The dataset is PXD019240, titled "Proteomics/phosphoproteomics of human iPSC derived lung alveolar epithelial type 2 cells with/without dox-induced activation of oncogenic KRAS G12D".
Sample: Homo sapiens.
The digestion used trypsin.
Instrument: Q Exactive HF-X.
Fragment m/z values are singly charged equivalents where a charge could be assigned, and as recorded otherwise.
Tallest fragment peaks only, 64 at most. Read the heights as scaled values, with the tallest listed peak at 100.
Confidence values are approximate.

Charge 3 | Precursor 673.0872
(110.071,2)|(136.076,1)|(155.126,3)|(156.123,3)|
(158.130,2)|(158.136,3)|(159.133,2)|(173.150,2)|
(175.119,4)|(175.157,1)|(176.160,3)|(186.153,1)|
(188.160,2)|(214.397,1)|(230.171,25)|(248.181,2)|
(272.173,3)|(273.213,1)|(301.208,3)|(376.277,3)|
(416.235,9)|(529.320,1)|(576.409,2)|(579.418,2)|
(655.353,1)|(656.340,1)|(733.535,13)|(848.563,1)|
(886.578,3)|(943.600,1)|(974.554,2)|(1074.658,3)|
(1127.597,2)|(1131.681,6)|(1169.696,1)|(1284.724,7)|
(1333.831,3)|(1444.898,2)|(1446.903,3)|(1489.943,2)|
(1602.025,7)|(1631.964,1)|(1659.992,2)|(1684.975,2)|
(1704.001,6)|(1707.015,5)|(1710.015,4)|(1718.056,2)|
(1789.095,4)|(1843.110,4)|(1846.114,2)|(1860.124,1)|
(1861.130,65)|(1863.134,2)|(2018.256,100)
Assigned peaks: [(376.277, "y1 +K[TMT6plex]"), (733.535, "y2 +K[TMT6plex]"), (848.563, "y3 +D"), (1074.658, "y5 +PE"), (1131.681, "y6 +G"), (1602.025, "y8 +IK[TMT6plex]"), (301.208, "b1 +[TMT6plex]-A"), (416.235, "b2 +D"), (529.320, "b3 +I"), (886.578, "b4 +K[TMT6plex]"), (943.600, "b5 +G"), (1169.696, "b7 +PE"), (1284.724, "b8 +D"), (273.213, "a1"), (230.171, "tag ion")]
Candidates, best first:
* [TMT6plex]-ADIK[TMT6plex]GPEDK[TMT6plex]K[TMT6plex] (prob. 99%)
Elemental formula: C79[13C]16H161N17[15N]4O25 | Mass error: +0.3 ppm | Backbone bonds with an ion: 8 of 9 | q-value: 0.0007 | Neutral mass: 2016.240 Da | Order not fixed by the main ion series: P6-E7